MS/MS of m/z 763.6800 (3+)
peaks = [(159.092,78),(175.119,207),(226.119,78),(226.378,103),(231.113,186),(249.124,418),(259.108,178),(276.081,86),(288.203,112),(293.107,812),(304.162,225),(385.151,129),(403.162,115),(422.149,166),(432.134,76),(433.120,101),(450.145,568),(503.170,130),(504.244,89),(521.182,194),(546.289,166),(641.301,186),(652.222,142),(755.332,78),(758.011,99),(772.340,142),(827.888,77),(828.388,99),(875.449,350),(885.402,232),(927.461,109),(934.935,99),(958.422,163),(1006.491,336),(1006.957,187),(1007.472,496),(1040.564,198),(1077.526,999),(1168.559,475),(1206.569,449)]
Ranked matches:
* EFGSVDDENKPIWMHAEER (confidence 99%)
Molecular formula: C99H145N27O34S | Share of listed intensity explained: 34% | Bonds covered: 11 of 18
Peak annotations: 1168.559 = y9, 249.124 = a2, 885.402 = y14++, 304.162 = y2, 175.119 = y1, 1006.957 = y17++, 641.301 = y5, 259.108 = b2-H2O, 958.422 = y7, 772.340 = y6, 403.162 = b4-H2O, 828.388 = y13++ isotope, 758.011 = p-NH3+++, 934.935 = y15++, 504.244 = y4, 159.092 = W immonium, 827.888 = y13++

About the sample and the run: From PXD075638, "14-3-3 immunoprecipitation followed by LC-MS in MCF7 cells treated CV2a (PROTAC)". The analysed material came from Homo sapiens. Pan-14-3-3 antibody immunoprecipitation from 1 mg lysate on protein A/G magnetic beads, on-bead trypsin digestion, C18 desalting; nanoLC C18 50 cm, 68 min gradient, Orbitrap Exploris 480, DDA HCD positive mode. Sample details: strain: MCF7; material: cells; extract: pan-14-3-3 immunoprecipitation. Digestion of the proteins employed trypsin. Acquired on Orbitrap Exploris 480 with HCD.